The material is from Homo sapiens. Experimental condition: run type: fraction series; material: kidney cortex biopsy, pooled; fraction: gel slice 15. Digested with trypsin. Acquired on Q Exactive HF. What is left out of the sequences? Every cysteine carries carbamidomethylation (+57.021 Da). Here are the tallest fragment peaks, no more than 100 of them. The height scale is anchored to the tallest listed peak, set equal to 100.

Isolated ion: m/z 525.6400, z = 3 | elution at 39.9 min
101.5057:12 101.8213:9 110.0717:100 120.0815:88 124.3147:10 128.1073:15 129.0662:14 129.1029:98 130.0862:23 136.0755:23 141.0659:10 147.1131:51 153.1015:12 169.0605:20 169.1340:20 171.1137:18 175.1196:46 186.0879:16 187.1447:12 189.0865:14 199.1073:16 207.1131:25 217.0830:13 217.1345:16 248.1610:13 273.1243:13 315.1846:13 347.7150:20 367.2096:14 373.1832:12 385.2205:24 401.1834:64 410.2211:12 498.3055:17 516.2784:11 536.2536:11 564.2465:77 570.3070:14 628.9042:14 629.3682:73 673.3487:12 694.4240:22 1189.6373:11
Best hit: GQDIRIPTPVIHTK
Assignment confidence: 0.99
Mods: none; Chemical formula: C70H119N21O20; Theoretical neutral mass: 1573.8940 Da; Mass error: +2.6 ppm; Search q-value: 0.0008
Peak annotations: 110.0717 (imm. H), 129.1029 (y1-H2O), 130.0862 (y1-NH3), 147.1131 (y1), 169.0605 (b2-NH3), 186.0879 (b2), 248.1610 (y2), 347.7150 (y6(2+)), 367.2096 (y3-H2O), 385.2205 (y3), 498.3055 (y4), 694.4240 (y6)